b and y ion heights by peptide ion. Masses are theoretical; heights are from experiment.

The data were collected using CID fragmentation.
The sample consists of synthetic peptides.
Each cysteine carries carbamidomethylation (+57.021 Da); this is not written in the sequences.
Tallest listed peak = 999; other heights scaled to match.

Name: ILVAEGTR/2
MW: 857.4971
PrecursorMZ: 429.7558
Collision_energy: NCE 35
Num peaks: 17
175.119 12 y1
227.175 399 b2
231.619 1 y4^2
267.138 1 y5^2
276.167 7 y2
316.672 44 y6^2
326.244 106 b3
333.188 82 y3
373.214 36 y7^2
397.281 70 b4
462.231 91 y4
526.324 44 b5
533.268 313 y5
583.345 4 b6
632.336 999 y6
684.393 15 b7
745.420 56 y7

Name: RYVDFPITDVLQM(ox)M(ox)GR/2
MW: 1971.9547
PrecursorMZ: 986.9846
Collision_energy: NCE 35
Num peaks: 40
320.172 5 b2
379.176 1 y3
419.240 26 b3
491.228 2 y8^2
496.764 2 b8^2
526.211 7 y4
534.267 999 b4
541.752 2 y9^2
554.277 2 b9^2
598.294 6 y10^2
603.811 8 b10^2
646.820 2 y11^2
654.270 9 y5
681.336 89 b5
720.355 5 y12^2
724.383 5 b12^2
767.354 14 y6
778.388 9 b6
797.900 10 b13^2
827.402 7 y14^2
866.422 242 y7
871.418 10 b14^2
891.472 50 b7
899.929 9 b15^2
908.934 25 y15^2
992.520 11 b8
1082.497 12 y9
1107.547 420 b9
1195.581 4 y10
1206.615 22 b10
1292.634 54 y11
1319.699 26 b11
1439.702 547 y12
1447.758 21 b12
1554.729 11 y13
1594.793 9 b13
1653.797 4 y14
1741.829 2 b14
1798.850 16 b15
1816.861 10 y15

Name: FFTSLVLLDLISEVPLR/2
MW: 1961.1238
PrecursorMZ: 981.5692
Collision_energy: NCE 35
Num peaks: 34
288.203 13 y2
295.144 7 b2
385.256 799 y3
396.192 5 b3
483.224 23 b4
484.324 999 y4
521.301 13 y9^2
596.308 45 b5
613.367 269 y5
634.385 34 y11^2
683.919 22 y12^2
695.376 63 b6
700.399 609 y6
740.461 26 y13^2
783.977 25 y14^2
808.460 69 b7
813.483 165 y7
834.501 39 y15^2
921.544 148 b8
926.567 113 y8
1036.571 47 b9
1041.594 270 y9
1149.655 191 b10
1154.678 178 y10
1262.740 360 b11
1267.762 199 y11
1349.771 170 b12
1366.830 90 y12
1478.814 288 b13
1479.915 210 y13
1566.947 6 y14
1577.883 657 b14
1788.019 30 b16
1815.063 3 y16